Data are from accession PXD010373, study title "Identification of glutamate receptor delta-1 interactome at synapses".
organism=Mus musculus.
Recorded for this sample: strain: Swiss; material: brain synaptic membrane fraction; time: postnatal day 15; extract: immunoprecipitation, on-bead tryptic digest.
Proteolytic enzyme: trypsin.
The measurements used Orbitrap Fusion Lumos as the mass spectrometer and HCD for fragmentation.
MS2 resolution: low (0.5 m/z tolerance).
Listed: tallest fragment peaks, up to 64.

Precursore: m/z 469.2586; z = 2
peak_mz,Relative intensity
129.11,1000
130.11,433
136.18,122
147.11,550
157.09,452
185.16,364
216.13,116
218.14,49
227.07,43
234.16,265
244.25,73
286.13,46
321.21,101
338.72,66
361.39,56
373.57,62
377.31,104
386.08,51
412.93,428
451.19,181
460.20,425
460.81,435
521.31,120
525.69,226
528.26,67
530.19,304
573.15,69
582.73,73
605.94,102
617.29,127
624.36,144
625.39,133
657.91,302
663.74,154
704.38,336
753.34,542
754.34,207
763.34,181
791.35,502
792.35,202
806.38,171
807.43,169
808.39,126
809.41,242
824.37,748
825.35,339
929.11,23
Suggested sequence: LAERFSSK [99%]
Modified residues: none
Precursor mass error: -0.2 ppm
Explained intensity: 67%
Order taken from the database: R4-F5
Peak identities: 129.11 -> y1-H2O, 147.11 -> y1, 157.09 -> a2, 185.16 -> b2, 216.13 -> y2-H2O, 234.16 -> y2, 286.13 -> a3, 321.21 -> y3, 377.31 -> y6++, 412.93 -> y7++, 451.19 -> y4-NH3, 460.20 -> precursor-H2O++, 617.29 -> b5, 624.36 -> y5, 704.38 -> b6, 753.34 -> y6, 754.34 -> y6 isotope, 791.35 -> b7, 792.35 -> b7 isotope, 806.38 -> y7-H2O, 824.37 -> y7, 825.35 -> y7 isotope